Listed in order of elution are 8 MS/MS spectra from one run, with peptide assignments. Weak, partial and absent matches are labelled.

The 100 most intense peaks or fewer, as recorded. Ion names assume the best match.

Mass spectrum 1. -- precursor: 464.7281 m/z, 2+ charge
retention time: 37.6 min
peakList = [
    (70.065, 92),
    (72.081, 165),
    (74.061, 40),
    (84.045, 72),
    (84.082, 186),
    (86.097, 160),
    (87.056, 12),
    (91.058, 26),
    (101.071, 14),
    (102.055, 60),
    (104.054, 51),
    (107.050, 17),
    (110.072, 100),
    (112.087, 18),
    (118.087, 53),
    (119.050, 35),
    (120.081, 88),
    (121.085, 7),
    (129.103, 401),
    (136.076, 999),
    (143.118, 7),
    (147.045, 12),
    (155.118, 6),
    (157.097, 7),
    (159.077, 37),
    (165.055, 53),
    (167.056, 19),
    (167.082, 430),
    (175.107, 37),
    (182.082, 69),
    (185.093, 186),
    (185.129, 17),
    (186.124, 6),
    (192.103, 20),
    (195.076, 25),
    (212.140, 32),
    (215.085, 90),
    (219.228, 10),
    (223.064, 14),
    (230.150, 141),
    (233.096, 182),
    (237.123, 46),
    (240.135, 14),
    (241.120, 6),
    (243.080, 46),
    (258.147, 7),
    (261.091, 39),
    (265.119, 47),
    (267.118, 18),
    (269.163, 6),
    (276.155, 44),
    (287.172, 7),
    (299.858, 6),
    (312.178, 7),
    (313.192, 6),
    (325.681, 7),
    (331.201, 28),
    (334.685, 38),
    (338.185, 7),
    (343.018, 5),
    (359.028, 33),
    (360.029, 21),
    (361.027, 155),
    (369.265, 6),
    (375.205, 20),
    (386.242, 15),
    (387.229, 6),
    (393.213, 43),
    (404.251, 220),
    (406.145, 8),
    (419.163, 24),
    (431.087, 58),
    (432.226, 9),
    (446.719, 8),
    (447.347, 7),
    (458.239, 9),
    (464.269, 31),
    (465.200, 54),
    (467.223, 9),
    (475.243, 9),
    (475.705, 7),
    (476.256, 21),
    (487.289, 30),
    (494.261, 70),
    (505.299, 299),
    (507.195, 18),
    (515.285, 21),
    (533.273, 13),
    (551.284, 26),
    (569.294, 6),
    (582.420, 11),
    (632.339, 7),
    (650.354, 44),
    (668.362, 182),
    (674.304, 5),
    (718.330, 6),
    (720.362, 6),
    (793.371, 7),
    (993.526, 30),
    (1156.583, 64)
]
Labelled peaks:
72.081 → imm. V
74.061 → imm. T
84.045 → imm. E-H2O
84.082 → imm. K-NH3
102.055 → a1
104.054 → imm. M
118.087 → y1
136.076 → imm. Y
157.097 → y2-H2O
159.077 → internal TG
175.107 → y2
212.140 → internal TK-H2O
230.150 → internal TK
233.096 → a2
237.123 → internal YT-CO
243.080 → b2-H2O
258.147 → y3-H2O
261.091 → b2
265.119 → internal YT
269.163 → internal KTG-H2O
276.155 → y3
287.172 → internal KTG
325.681 → y6-H2O^2
334.685 → y6^2
375.205 → internal YTK-H2O
386.242 → y4-H2O
387.229 → y4-NH3
393.213 → internal YTK
404.251 → y4
406.145 → b3-H2O
487.289 → y5-H2O
494.261 → internal YTKT
505.299 → y5
507.195 → b4-H2O
650.354 → y6-H2O
668.362 → y6
Candidates:
  EMYTKTGV - 99%
Calculated mass: 927.4372 Da
Error: +4.8 ppm
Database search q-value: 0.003
Protein: Ribosyldihydronicotinamide dehydrogenase [quinone] (NQO2, P16083)
Taxon: Homo sapiens

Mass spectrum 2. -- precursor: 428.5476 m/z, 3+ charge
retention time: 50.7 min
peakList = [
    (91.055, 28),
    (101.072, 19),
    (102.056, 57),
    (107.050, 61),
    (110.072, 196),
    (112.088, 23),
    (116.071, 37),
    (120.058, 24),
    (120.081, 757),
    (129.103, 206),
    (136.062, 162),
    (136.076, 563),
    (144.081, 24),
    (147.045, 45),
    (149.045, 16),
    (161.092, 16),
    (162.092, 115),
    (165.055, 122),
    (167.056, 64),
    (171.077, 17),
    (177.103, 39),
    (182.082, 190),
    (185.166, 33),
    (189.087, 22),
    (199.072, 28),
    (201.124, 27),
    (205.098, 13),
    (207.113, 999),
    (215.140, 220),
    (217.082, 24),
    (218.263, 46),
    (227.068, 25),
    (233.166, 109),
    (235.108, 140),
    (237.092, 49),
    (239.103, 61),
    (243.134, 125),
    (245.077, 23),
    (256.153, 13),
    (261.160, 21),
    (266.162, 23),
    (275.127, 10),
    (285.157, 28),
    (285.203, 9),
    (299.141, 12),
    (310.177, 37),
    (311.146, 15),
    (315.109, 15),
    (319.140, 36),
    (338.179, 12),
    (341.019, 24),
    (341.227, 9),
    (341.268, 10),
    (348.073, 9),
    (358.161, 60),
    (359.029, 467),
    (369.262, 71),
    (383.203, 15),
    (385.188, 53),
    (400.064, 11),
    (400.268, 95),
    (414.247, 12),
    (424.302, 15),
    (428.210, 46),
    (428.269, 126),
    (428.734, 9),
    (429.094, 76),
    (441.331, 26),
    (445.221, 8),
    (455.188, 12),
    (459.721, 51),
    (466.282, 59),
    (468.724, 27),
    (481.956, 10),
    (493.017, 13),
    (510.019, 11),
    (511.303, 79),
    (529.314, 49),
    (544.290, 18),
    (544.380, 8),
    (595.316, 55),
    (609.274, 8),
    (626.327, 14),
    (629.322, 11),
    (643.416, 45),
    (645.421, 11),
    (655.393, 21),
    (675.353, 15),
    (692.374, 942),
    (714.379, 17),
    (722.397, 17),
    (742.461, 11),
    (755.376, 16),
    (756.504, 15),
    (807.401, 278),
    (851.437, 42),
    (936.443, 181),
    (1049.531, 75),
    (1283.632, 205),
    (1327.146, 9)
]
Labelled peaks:
102.056 → imm. E
112.088 → imm. R-NH3
120.081 → imm. F
136.076 → imm. Y
182.082 → y1
207.113 → a2
215.140 → internal IE-CO
217.082 → internal ED-CO
227.068 → internal ED-H2O
233.166 → internal FI-CO
235.108 → b2
243.134 → internal IE
245.077 → internal ED
261.160 → internal FI
285.203 → internal RK
310.177 → y2
338.179 → y5-NH3^2
358.161 → internal IED
383.203 → internal PER
414.247 → internal ERK
459.721 → y7-H2O^2
466.282 → y3
468.724 → y7^2
511.303 → internal PERK
595.316 → y4
675.353 → y5-NH3
692.374 → y5
807.401 → y6
936.443 → y7
1049.531 → y8
1283.632 → parent
Candidates:
  SFIEDPERKY - 99%
Calculated mass: 1282.6194 Da
Error: +1.2 ppm
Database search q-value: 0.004
Protein: Pleckstrin homology domain-containing family J member 1 (PLEKHJ1, Q9NW61)
Taxon: Homo sapiens

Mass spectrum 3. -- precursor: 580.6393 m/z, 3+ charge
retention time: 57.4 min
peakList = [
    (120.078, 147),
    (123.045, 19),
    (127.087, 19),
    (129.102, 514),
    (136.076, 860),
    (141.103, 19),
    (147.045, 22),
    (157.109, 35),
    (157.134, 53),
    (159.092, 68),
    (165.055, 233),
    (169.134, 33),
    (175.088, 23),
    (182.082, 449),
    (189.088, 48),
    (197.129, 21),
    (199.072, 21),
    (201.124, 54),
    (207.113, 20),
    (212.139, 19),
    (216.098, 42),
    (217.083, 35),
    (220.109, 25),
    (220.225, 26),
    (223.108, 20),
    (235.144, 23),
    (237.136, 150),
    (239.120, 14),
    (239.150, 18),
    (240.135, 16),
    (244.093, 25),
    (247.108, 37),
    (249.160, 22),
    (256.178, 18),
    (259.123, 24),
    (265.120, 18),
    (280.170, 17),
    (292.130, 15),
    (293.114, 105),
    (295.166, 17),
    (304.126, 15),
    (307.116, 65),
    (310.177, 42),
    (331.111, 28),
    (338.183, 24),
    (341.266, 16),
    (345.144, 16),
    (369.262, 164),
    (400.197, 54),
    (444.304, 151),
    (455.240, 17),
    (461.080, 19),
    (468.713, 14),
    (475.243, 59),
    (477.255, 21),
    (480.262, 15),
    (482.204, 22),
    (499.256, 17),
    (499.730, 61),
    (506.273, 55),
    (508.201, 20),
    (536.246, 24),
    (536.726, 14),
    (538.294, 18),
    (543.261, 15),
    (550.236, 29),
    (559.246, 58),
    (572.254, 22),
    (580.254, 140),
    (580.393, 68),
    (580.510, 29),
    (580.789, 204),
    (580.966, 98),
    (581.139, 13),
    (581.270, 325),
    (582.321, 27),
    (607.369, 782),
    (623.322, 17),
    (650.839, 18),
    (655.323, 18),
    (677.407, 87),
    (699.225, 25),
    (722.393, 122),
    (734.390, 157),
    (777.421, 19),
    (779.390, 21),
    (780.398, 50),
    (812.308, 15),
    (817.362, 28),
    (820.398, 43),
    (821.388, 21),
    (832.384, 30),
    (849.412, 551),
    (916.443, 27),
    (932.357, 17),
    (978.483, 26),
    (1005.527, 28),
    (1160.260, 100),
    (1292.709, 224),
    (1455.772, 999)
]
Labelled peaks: -
Candidates: no confident match

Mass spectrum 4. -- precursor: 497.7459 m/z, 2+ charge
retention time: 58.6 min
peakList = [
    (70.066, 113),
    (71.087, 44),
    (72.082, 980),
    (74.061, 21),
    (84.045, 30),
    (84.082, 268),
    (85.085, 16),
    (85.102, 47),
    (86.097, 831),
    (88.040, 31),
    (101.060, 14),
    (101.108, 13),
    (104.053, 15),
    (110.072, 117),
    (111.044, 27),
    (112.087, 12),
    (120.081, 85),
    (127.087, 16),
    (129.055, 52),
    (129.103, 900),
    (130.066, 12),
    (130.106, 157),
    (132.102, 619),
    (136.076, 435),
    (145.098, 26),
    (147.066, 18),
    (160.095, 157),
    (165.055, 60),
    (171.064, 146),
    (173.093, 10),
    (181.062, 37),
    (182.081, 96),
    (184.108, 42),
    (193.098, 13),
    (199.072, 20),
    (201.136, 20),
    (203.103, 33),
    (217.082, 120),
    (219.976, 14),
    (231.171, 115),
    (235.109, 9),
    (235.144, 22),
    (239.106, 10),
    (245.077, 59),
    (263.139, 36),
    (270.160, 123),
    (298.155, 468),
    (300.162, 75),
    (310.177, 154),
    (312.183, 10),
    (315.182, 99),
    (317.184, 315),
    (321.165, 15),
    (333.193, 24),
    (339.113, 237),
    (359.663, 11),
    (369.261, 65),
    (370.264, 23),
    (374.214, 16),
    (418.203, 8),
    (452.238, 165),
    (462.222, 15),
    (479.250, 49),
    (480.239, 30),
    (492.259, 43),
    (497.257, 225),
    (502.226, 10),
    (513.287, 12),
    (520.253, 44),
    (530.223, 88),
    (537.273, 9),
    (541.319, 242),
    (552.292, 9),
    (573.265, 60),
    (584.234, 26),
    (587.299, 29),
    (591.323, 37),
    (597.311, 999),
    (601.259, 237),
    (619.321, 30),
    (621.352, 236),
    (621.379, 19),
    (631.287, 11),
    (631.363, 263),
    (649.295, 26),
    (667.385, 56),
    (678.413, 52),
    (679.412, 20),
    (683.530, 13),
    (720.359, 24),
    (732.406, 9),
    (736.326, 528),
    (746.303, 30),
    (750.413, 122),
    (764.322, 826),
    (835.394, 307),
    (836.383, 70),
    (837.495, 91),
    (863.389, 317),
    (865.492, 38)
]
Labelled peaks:
72.082 → imm. V
84.045 → imm. E-H2O
86.097 → imm. L/I
88.040 → a1
112.087 → imm. R-NH3
132.102 → y1
136.076 → imm. Y
217.082 → a2
231.171 → y2
245.077 → b2
502.226 → a4
520.253 → internal ERAY
530.223 → b4
573.265 → a5
584.234 → b5-NH3
601.259 → b5
621.379 → y5
732.406 → y6-H2O
736.326 → a6
746.303 → b6-H2O
750.413 → y6
764.322 → b6
835.394 → a7
863.389 → b7
Candidates:
  DEERAYVL - 90%
Calculated mass: 993.4767 Da
Error: +0.5 ppm
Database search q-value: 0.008
Protein: Ubiquitin carboxyl-terminal hydrolase 8 (USP8, P40818)
Taxon: Homo sapiens

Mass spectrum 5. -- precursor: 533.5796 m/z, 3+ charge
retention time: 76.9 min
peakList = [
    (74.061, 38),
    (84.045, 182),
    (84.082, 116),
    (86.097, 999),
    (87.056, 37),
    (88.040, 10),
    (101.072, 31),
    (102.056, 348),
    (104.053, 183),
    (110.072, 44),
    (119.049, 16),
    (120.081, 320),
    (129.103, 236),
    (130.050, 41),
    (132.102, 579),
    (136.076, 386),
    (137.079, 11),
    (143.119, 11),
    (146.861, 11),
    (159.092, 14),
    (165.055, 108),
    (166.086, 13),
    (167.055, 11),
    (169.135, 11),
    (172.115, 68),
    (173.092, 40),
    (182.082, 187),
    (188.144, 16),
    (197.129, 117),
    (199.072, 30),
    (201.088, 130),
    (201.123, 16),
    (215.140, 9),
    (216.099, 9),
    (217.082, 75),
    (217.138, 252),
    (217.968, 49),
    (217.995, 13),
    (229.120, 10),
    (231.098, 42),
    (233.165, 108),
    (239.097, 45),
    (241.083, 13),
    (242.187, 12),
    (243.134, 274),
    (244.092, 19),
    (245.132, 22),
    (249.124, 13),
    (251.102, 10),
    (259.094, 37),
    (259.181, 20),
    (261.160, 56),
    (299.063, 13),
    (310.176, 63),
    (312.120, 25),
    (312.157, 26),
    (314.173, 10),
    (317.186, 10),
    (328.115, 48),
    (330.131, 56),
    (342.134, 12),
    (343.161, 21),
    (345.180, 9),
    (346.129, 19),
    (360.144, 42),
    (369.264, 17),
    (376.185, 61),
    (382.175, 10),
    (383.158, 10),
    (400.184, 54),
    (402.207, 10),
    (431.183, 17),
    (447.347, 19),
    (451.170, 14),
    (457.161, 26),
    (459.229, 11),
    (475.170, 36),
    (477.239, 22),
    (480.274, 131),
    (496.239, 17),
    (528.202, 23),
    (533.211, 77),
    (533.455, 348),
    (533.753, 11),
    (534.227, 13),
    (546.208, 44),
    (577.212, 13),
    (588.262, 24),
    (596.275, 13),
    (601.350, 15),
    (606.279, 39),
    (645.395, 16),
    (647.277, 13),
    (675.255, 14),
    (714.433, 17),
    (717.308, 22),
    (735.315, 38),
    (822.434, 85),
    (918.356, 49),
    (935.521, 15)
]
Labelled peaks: -
Candidates: no reliable match

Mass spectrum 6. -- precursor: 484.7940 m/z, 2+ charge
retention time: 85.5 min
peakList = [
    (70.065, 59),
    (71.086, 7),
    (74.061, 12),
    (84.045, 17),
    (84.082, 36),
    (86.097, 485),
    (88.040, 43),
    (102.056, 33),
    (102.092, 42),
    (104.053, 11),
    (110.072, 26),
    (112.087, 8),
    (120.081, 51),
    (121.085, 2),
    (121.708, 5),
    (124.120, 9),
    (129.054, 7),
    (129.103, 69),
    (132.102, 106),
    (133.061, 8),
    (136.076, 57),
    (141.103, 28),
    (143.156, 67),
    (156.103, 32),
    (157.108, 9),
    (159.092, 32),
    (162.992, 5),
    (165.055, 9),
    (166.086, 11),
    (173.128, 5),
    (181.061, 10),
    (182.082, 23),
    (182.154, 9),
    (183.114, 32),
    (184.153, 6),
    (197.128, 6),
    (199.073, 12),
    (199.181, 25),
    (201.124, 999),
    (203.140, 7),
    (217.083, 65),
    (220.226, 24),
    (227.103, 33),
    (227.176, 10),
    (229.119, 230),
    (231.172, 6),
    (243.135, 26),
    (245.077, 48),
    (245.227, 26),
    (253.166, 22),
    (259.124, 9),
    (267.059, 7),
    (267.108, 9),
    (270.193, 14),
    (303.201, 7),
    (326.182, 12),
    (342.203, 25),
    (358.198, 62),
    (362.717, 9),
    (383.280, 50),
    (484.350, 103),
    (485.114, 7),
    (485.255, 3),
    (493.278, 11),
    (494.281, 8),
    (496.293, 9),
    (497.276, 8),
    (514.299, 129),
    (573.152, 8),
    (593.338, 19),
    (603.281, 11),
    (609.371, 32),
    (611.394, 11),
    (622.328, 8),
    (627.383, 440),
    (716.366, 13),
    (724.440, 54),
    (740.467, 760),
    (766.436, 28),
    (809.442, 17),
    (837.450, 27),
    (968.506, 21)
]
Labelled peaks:
70.065 → imm. P
84.045 → imm. E-H2O
86.097 → imm. L/I
88.040 → a1
102.056 → imm. E
112.087 → imm. R-NH3
132.102 → y1
199.181 → internal IL-CO
201.124 → a2
227.103 → internal PE
227.176 → internal IL
229.119 → b2
243.135 → y2-H2O
270.193 → internal LR
342.203 → b3
358.198 → y3
383.280 → internal LLR
496.293 → y4-H2O
497.276 → y4-NH3
514.299 → y4
609.371 → y5-H2O
611.394 → b5
627.383 → y5
740.467 → y6
Candidates:
  DILLRPEL - 85%
  something unlisted - 15%
Calculated mass: 967.5702 Da
Error: +3.3 ppm
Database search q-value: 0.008
Protein: NADH-cytochrome b5 reductase 3 (CYB5R3, P00387)
Taxon: Homo sapiens

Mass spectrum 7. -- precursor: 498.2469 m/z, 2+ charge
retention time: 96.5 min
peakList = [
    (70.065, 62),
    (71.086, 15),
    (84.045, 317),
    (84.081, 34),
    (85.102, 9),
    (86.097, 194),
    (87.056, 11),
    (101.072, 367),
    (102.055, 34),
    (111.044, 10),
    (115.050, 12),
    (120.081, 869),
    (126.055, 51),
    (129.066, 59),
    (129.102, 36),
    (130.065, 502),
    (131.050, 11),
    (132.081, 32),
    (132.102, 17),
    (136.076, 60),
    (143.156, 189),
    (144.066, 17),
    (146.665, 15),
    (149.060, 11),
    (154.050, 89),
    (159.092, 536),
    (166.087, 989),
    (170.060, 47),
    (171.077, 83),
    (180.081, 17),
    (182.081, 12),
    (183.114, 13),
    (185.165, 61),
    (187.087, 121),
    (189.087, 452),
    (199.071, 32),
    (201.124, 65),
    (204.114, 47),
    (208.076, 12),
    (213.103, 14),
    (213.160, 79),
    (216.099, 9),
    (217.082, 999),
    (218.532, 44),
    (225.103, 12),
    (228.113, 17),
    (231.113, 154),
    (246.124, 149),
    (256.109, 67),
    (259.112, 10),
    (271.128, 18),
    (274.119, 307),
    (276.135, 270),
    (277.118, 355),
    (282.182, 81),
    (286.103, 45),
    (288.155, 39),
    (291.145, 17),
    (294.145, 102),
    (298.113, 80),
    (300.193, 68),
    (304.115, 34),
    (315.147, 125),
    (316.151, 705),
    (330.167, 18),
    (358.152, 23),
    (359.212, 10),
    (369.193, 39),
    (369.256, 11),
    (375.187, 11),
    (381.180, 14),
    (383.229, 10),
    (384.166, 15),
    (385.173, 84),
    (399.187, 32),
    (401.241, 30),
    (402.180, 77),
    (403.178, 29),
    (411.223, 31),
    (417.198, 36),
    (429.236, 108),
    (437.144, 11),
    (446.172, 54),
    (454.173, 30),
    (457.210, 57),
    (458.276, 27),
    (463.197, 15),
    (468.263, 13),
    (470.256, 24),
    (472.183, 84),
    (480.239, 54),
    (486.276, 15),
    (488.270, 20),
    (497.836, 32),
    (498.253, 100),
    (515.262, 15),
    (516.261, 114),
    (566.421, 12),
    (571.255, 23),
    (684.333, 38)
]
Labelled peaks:
84.045 → imm. E-H2O
86.097 → imm. L/I
101.072 → imm. Q
102.055 → imm. E
120.081 → imm. F
159.092 → imm. W
166.087 → y1
183.114 → internal LS-H2O
185.165 → internal VL-CO
189.087 → a2
199.071 → b2-H2O
201.124 → internal LS
213.160 → internal VL
217.082 → b2
246.124 → internal SW-CO
256.109 → internal SW-H2O
274.119 → internal SW
276.135 → y2-H2O
277.118 → y2-NH3
282.182 → internal VLS-H2O
288.155 → a3
294.145 → y2
300.193 → internal VLS
315.147 → internal WQ
316.151 → b3
384.166 → internal SWQ-H2O
401.241 → a4
402.180 → internal SWQ
411.223 → b4-H2O
429.236 → b4
463.197 → y3-NH3
486.276 → internal VLSW
515.262 → internal LSWQ
684.333 → b6-H2O
Candidates:
  SEVLSWQF - 95%
Calculated mass: 994.4760 Da
Error: +3.3 ppm
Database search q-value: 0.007
Protein: Signal transducer and activator of transcription 1-alpha/beta (STAT1, P42224)
Taxon: Homo sapiens

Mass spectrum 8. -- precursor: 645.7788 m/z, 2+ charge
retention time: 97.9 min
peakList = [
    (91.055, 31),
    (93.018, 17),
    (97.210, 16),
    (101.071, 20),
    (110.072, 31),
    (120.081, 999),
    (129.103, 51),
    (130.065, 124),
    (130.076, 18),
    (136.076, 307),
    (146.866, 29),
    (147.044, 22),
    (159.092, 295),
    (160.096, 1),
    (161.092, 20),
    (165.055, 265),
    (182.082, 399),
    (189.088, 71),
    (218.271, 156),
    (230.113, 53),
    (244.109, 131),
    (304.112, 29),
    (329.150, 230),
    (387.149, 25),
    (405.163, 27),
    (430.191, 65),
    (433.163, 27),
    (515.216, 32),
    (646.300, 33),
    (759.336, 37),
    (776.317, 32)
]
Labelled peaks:
101.071 → imm. Q
120.081 → imm. F
136.076 → imm. Y
159.092 → imm. W
160.096 → imm. W+i
161.092 → a2
182.082 → y1
189.088 → b2
230.113 → internal TQ
244.109 → internal WG
304.112 → b3
329.150 → y2
387.149 → b4-H2O
405.163 → b4
430.191 → internal WGW
515.216 → b5-H2O
776.317 → b7
Candidates:
  TSDTQWGWFY - 95%
Calculated mass: 1289.5353 Da
Error: +6.0 ppm
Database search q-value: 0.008
Protein: Protein mono-ADP-ribosyltransferase PARP11 (PARP11, Q9NR21)
Taxon: Homo sapiens

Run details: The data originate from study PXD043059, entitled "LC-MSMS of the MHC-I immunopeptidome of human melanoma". The sample was sourced from Homo sapiens. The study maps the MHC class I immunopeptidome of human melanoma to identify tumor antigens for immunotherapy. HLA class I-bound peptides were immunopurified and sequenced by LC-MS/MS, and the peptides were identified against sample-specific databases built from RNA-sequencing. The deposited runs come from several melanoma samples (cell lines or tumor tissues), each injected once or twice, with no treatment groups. Experimental condition: extract: MHC class I immunoprecipitated peptides. Sample preparation did not include digestion with a protease. MS used: orbitrap.